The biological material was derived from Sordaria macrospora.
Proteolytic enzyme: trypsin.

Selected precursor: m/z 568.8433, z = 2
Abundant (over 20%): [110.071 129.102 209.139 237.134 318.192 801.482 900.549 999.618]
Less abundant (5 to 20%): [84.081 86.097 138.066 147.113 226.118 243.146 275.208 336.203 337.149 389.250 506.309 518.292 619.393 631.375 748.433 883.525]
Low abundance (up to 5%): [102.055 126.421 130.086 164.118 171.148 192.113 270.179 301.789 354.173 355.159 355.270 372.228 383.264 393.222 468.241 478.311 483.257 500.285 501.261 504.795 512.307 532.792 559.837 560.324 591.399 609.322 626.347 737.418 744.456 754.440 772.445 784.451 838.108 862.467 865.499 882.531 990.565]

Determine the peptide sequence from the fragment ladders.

Precursor neutral mass is 1135.672 Da (m/z 568.8433, charge state 2+).

y ladder as read from the C-terminus, with water plus a proton (19.018) as the base:
y1 147.113: +128.095 = K
y2 275.208: +128.095 = K
y3 389.250: +114.042 = N
y4 518.292: +129.042 = E
y5 631.375: +113.083 = L/I
y6 744.456: +113.081 = L/I
y7 801.482: +57.026 = G
y8 900.549: +99.067 = V
y9 999.618: +99.069 = V
Whole peptide (MH+) minus the last y ion: 137.06 = H

Stepping through the b ions from the N-terminus, beginning from a proton (1.007):
b2 237.134: +236.127 = a mass that would fit H + V
b3 336.203: +99.069 = V
b4 393.222: +57.019 = G
b5 506.309: +113.087 = L/I
b6 619.393: +113.084 = L/I
b7 748.433: +129.040 = E
b9 990.565: +242.132 = a mass that would fit E + L/I, or K + N
(MH+ - H2O) less the final b ion: 128.10 = K

HVVGLIENKK matches; calculated mass 1135.671 Da. The mass differences alone cannot distinguish L from I.

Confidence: very high
Peak identities: y1 at 147.113 | y2 at 275.208 | y3 at 389.250 | y4 at 518.292 | y5 at 631.375 | y6 at 744.456 | y7 at 801.482 | y8 at 900.549 | y9 at 999.618 | b2 at 237.134 | b3 at 336.203 | b4 at 393.222 | b5 at 506.309 | b6 at 619.393 | b7 at 748.433 | b9 at 990.565 | y1-H2O at 129.102 | y1-NH3 at 130.086 | y3-NH3 at 372.228 | y4-H2O at 500.285 | y4-NH3 at 501.261 | y7-NH3 at 784.451 | y8-H2O at 882.531 | y8-NH3 at 883.525 | b3-H2O at 318.192 | a2 at 209.139 | a5 at 478.311 | a6 at 591.399 | prec-H2O^2+ at 559.837 | prec-NH3^2+ at 560.324 | int NK at 243.146 | int VGL at 270.179 | int VGLI at 383.264 | K-NH3 immonium at 84.081 | L/I immonium at 86.097 | E immonium at 102.055 | H immonium at 110.071